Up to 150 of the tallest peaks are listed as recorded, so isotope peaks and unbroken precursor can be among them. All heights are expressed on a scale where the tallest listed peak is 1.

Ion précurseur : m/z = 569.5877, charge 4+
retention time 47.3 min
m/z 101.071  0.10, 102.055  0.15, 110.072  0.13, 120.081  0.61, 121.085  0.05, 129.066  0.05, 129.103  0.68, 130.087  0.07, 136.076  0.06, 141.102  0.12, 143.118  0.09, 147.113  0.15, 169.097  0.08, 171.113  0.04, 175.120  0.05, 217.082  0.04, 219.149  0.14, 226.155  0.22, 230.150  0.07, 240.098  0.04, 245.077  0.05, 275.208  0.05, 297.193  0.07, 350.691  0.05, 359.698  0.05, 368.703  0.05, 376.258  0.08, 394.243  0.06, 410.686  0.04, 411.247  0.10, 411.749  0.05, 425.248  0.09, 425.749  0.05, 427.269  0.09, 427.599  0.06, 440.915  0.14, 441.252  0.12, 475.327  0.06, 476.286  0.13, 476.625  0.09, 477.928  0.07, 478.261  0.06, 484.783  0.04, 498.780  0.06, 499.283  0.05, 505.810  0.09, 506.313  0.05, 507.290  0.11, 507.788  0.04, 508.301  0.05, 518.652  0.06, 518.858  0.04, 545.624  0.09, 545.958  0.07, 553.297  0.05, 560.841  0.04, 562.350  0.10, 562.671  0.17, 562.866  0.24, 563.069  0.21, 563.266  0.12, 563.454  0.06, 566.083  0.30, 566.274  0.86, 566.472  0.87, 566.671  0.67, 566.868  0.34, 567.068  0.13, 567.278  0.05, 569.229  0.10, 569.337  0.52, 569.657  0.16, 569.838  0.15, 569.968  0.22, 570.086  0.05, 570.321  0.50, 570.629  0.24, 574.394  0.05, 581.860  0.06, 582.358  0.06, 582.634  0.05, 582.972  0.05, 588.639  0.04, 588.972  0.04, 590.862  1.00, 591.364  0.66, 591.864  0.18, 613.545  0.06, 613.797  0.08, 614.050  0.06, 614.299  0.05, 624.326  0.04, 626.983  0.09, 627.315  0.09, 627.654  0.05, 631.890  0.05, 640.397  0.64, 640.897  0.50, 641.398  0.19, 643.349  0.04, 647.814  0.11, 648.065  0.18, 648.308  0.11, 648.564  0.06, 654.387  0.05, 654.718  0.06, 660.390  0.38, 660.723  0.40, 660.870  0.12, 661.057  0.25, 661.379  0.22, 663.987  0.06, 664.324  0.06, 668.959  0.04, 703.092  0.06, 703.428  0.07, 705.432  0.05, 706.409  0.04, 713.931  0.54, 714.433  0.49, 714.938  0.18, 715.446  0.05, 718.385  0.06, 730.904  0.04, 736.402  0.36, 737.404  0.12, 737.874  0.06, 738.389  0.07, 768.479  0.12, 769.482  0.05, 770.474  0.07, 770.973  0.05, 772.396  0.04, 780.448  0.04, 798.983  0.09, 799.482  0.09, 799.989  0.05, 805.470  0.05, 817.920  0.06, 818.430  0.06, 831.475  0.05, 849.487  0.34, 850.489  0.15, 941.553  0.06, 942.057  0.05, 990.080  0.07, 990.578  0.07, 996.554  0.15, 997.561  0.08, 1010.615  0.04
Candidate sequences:
1. APKPPSTGLFVGLNKGHVVTKK [high]
Modifications: none | Theoretical neutral mass: 2274.3212 Da | Bond coverage: 17 of 21 | Measured neutral mass: 2274.322 Da | Stretches of unproven order: A1-P2, P5-S6, N14-K15, G16-H17
Peak labels: 590.862 y11++, 129.103 y1-H2O, 566.671 y16+++, 591.364 y11++ iso1, 640.397 y12++, 120.081 imm F, 713.931 y13++, 640.897 y12++ iso1, 714.433 y13++ iso1, 660.723 y19+++ iso1, 660.390 y19+++, 736.402 b8, 849.487 b9, 661.057 y19+++ iso2, 226.155 internal PK, 641.398 y12++ iso2, 714.938 y13++ iso2, 591.864 y11++ iso2, 996.554 b10, 147.113 y1, 850.489 b9 iso1, 110.072 imm H, 476.286 y13+++, 737.404 b8 iso1, 141.102 a2, 768.479 y7, 562.350 y10++, 505.810 y9++, 798.983 y15++, 427.269 y12+++, 143.118 internal GL-CO, 476.625 y13+++ iso1, 799.482 y15++ iso1, 425.248 b9++, 169.097 b2, 997.561 b10 iso1, 376.258 y3, 130.087 y1-NH3, 297.193 b3, 703.428 y20+++ iso1, 230.150 internal TK, 990.578 y19++ iso1, 990.080 y19++, 770.474 y14++, 475.327 y4, 718.385 b8-H2O, 581.860 y11-H2O++, 498.780 b10++, 582.358 y11-H2O++ iso1, 394.243 b4, 427.599 y12+++ iso1, 703.092 y20+++, 941.553 y18++, 631.890 y12-NH3++, 770.973 y14++ iso1, 769.482 y7 iso1, 359.698 b8-H2O++, 368.703 b8++, 499.283 b10++ iso1, 831.475 b9-H2O, 715.446 y13++ iso3, 799.989 y15++ iso2, 553.297 internal PPSTGL, 121.085 imm F iso1, 574.394 y5, 506.313 y9++ iso1, 275.208 y2, 942.057 y18++ iso1, 425.749 b9++ iso1, 171.113 internal GL, 1010.615 y9

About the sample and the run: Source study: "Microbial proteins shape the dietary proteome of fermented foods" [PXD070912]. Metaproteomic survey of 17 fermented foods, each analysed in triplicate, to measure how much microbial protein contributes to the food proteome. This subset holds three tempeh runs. Experimental condition: material: tempeh; extract: SDS lysate, S-Trap tryptic peptides. The proteins had been digested by trypsin. Acquisition details: instrument Orbitrap Exploris 480, fragmentation HCD.